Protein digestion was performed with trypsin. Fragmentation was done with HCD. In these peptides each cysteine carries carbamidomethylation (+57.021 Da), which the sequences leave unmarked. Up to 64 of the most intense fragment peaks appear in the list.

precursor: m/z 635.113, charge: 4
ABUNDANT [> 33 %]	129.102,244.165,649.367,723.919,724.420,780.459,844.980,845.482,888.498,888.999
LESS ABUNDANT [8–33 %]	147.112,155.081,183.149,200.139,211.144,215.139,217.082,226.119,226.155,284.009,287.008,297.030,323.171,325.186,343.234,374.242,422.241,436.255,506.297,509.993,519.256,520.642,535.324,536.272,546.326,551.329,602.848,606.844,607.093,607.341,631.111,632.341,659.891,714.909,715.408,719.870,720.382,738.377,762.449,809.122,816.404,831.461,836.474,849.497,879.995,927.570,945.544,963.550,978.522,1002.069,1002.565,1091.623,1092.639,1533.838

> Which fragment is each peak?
{"147.112": "y1", "244.165": "y2", "343.234": "y3", "506.297": "y4", "374.242": "y6++", "963.550": "y8", "546.326": "y9++", "659.891": "y11++", "723.919": "y12++", "780.459": "y13++", "520.642": "y13+++", "844.980": "y14++", "888.498": "y15++", "1002.069": "y17++", "606.844": "y22++++", "211.144": "b2", "436.255": "b5", "535.324": "b6", "649.367": "b7", "762.449": "b8", "978.522": "b10", "831.461": "b16++", "129.102": "y1-H2O", "226.155": "y2-H2O", "945.544": "y8-H2O", "714.909": "y12-H2O++", "715.408": "y12-NH3++", "836.474": "y14-NH3++", "632.341": "b7-NH3", "183.149": "a2", "155.081": "int PG", "217.082": "int SE", "226.119": "int GPA", "323.171": "int PGPA", "325.186": "int GPAV", "422.241": "int PGPAV", "607.093": "y22++++ 13C", "607.341": "y22++++ 13C2", "724.420": "y12++ 13C", "845.482": "y14++ 13C", "888.999": "y15++ 13C", "1002.565": "y17++ 13C"}

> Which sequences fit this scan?
LPGPAVNLSEIQNIKSELKYVPK (almost certain, 98%)